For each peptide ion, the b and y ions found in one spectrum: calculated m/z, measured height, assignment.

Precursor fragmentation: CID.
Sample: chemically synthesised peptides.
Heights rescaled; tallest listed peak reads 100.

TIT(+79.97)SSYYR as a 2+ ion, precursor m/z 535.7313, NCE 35
[
  peak_mz=175.119 height=4 annotation=y1
  peak_mz=215.139 height=30 annotation=b2
  peak_mz=338.182 height=8 annotation=y2
  peak_mz=396.153 height=14 annotation=b3
  peak_mz=428.665 height=2 annotation=y6^2+
  peak_mz=483.185 height=7 annotation=b4
  peak_mz=485.208 height=8 annotation=y7^2+
  peak_mz=501.246 height=21 annotation=y3
  peak_mz=570.217 height=4 annotation=b5
  peak_mz=588.278 height=25 annotation=y4
  peak_mz=675.310 height=21 annotation=y5
  peak_mz=856.324 height=100 annotation=y6
  peak_mz=896.344 height=2 annotation=b7
]

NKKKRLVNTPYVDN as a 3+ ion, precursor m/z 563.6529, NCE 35
[
  peak_mz=248.088 height=7 annotation=y2
  peak_mz=347.156 height=1 annotation=y3
  peak_mz=541.843 height=4 annotation=b9^2+
  peak_mz=590.370 height=1 annotation=b10^2+
  peak_mz=607.272 height=2 annotation=y5
  peak_mz=671.901 height=17 annotation=b11^2+
  peak_mz=721.436 height=100 annotation=b12^2+
  peak_mz=778.949 height=50 annotation=b13^2+
  peak_mz=787.954 height=1 annotation=y13^2+
]

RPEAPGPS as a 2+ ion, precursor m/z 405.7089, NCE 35
[
  peak_mz=203.103 height=31 annotation=y2
  peak_mz=254.161 height=19 annotation=b2
  peak_mz=260.124 height=3 annotation=y3
  peak_mz=304.661 height=1 annotation=b6^2+
  peak_mz=353.188 height=24 annotation=b7^2+
  peak_mz=357.177 height=95 annotation=y4
  peak_mz=383.204 height=12 annotation=b3
  peak_mz=428.214 height=10 annotation=y5
  peak_mz=454.241 height=100 annotation=b4
  peak_mz=551.294 height=4 annotation=b5
  peak_mz=557.257 height=4 annotation=y6
  peak_mz=608.315 height=65 annotation=b6
]

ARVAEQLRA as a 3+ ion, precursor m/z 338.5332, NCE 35
[
  peak_mz=180.124 height=2 annotation=y3^2+
  peak_mz=199.629 height=6 annotation=b4^2+
  peak_mz=228.146 height=4 annotation=b2
  peak_mz=244.153 height=26 annotation=y4^2+
  peak_mz=246.156 height=17 annotation=y2
  peak_mz=264.150 height=63 annotation=b5^2+
  peak_mz=308.674 height=12 annotation=y5^2+
  peak_mz=327.214 height=71 annotation=b3
  peak_mz=328.180 height=100 annotation=b6^2+
  peak_mz=359.240 height=84 annotation=y3
  peak_mz=384.722 height=14 annotation=b7^2+
  peak_mz=393.727 height=1 annotation=y7^2+
  peak_mz=398.251 height=20 annotation=b4
  peak_mz=462.772 height=12 annotation=b8^2+
  peak_mz=471.778 height=2 annotation=y8^2+
  peak_mz=487.299 height=48 annotation=y4
  peak_mz=527.294 height=24 annotation=b5
  peak_mz=616.341 height=2 annotation=y5
  peak_mz=655.352 height=3 annotation=b6
]

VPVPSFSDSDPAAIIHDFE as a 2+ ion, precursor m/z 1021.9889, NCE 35
[
  peak_mz=547.215 height=21 annotation=y4
  peak_mz=607.788 height=1 annotation=y11^2+
  peak_mz=627.350 height=3 annotation=b6
  peak_mz=660.299 height=17 annotation=y5
  peak_mz=714.382 height=1 annotation=b7
  peak_mz=773.383 height=10 annotation=y6
  peak_mz=782.352 height=1 annotation=y14^2+
  peak_mz=817.415 height=13 annotation=b16^2+
  peak_mz=825.868 height=2 annotation=y15^2+
  peak_mz=829.409 height=10 annotation=b8
  peak_mz=844.420 height=6 annotation=y7
  peak_mz=874.928 height=100 annotation=b17^2+
  peak_mz=915.457 height=4 annotation=y8
  peak_mz=916.441 height=5 annotation=b9
  peak_mz=923.928 height=11 annotation=y17^2+
  peak_mz=948.462 height=18 annotation=b18^2+
  peak_mz=972.455 height=10 annotation=y18^2+
  peak_mz=1012.510 height=18 annotation=y9
  peak_mz=1031.468 height=21 annotation=b10
  peak_mz=1127.537 height=3 annotation=y10
  peak_mz=1128.521 height=3 annotation=b11
  peak_mz=1199.558 height=3 annotation=b12
  peak_mz=1214.569 height=11 annotation=y11
  peak_mz=1270.595 height=8 annotation=b13
  peak_mz=1329.596 height=5 annotation=y12
  peak_mz=1383.679 height=13 annotation=b14
  peak_mz=1416.628 height=8 annotation=y13
  peak_mz=1496.763 height=12 annotation=b15
  peak_mz=1563.696 height=2 annotation=y14
  peak_mz=1650.728 height=2 annotation=y15
  peak_mz=1747.781 height=18 annotation=y16
  peak_mz=1748.849 height=20 annotation=b17
  peak_mz=1846.849 height=2 annotation=y17
]

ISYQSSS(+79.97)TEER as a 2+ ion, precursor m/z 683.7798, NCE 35
[
  peak_mz=201.123 height=3 annotation=b2
  peak_mz=304.162 height=17 annotation=y2
  peak_mz=364.187 height=3 annotation=b3
  peak_mz=433.204 height=17 annotation=y3
  peak_mz=438.161 height=13 annotation=y7^2+
  peak_mz=492.245 height=26 annotation=b4
  peak_mz=502.190 height=11 annotation=y8^2+
  peak_mz=534.252 height=28 annotation=y4
  peak_mz=579.277 height=16 annotation=b5
  peak_mz=583.722 height=88 annotation=y9^2+
  peak_mz=627.238 height=22 annotation=y10^2+
  peak_mz=666.309 height=47 annotation=b6
  peak_mz=701.250 height=18 annotation=y5
  peak_mz=788.282 height=28 annotation=y6
  peak_mz=875.314 height=100 annotation=y7
  peak_mz=934.355 height=18 annotation=b8
  peak_mz=1003.373 height=3 annotation=y8
  peak_mz=1063.398 height=4 annotation=b9
  peak_mz=1166.436 height=13 annotation=y9
  peak_mz=1192.441 height=14 annotation=b10
  peak_mz=1253.468 height=7 annotation=y10
]

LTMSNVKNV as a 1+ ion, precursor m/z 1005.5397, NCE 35
[
  peak_mz=360.224 height=31 annotation=y3
  peak_mz=459.293 height=13 annotation=y4
  peak_mz=547.254 height=9 annotation=b5
  peak_mz=573.336 height=8 annotation=y5
  peak_mz=646.323 height=88 annotation=b6
  peak_mz=660.367 height=19 annotation=y6
  peak_mz=774.418 height=53 annotation=b7
  peak_mz=791.408 height=29 annotation=y7
  peak_mz=888.461 height=100 annotation=b8
  peak_mz=892.456 height=6 annotation=y8
]